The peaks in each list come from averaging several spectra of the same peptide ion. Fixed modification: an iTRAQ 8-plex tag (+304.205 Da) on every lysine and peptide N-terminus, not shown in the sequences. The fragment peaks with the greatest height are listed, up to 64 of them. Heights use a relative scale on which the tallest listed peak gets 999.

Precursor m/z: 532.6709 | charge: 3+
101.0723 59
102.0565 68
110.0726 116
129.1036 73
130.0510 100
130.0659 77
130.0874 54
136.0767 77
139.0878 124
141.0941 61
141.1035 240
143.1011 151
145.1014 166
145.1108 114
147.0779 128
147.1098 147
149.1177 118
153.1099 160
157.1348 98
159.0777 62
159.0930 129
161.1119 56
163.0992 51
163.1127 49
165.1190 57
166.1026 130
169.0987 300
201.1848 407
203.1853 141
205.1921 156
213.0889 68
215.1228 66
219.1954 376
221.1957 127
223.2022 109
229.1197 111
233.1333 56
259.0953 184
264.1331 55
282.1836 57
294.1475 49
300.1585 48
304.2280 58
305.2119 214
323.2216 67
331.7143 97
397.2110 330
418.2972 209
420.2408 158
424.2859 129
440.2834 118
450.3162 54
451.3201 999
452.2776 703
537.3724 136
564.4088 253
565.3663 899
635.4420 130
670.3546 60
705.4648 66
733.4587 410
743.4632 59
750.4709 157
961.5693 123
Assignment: FLPAIDAIK
Certainty: 99%
Mods: only the fixed ones
Chemical formula: C62[13C]14H126N16[15N]2O18
Calculated monoisotopic mass: 1594.9908 Da
Share of listed intensity explained: 38%
Bonds covered: 6 of 8
Protein: Cell division protein ZapE (zapE, P64612)
Residues: 191-199
Taxon: Escherichia coli
Order not fixed by the main ion series: F1-L2, P3-A4
Interpreted peaks:
101.0723 59 unassigned
102.0565 68 unassigned
110.0726 116 unassigned
129.1036 73 unassigned
130.0510 100 unassigned
130.0659 77 unassigned
130.0874 54 unassigned
136.0767 77 unassigned
139.0878 124 unassigned
141.0941 61 unassigned
141.1035 240 unassigned
143.1011 151 unassigned
145.1014 166 unassigned
145.1108 114 unassigned
147.0779 128 unassigned
147.1098 147 unassigned
149.1177 118 unassigned
153.1099 160 unassigned
157.1348 98 unassigned
159.0777 62 unassigned
159.0930 129 unassigned
161.1119 56 unassigned
163.0992 51 unassigned
163.1127 49 unassigned
165.1190 57 unassigned
166.1026 130 unassigned
169.0987 300 unassigned
201.1848 407 unassigned
203.1853 141 unassigned
205.1921 156 unassigned
213.0889 68 unassigned
215.1228 66 unassigned
219.1954 376 unassigned
221.1957 127 unassigned
223.2022 109 unassigned
229.1197 111 unassigned
233.1333 56 unassigned
259.0953 184 unassigned
264.1331 55 unassigned
282.1836 57 int. LPA
294.1475 49 unassigned
300.1585 48 int. AID
304.2280 58 unassigned
305.2119 214 cleaved tag
323.2216 67 unassigned
331.7143 97 unassigned
397.2110 330 int. PAID
418.2972 209 unassigned
420.2408 158 unassigned
424.2859 129 a1+
440.2834 118 unassigned
450.3162 54 unassigned
451.3201 999 y1+
452.2776 703 unassigned
537.3724 136 a2+
564.4088 253 y2+
565.3663 899 b2+
635.4420 130 y3+
670.3546 60 unassigned
705.4648 66 a4+
733.4587 410 b4+
743.4632 59 unassigned
750.4709 157 y4+
961.5693 123 b6+

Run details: The origin of the sample is Escherichia coli. Fragmentation by HCD.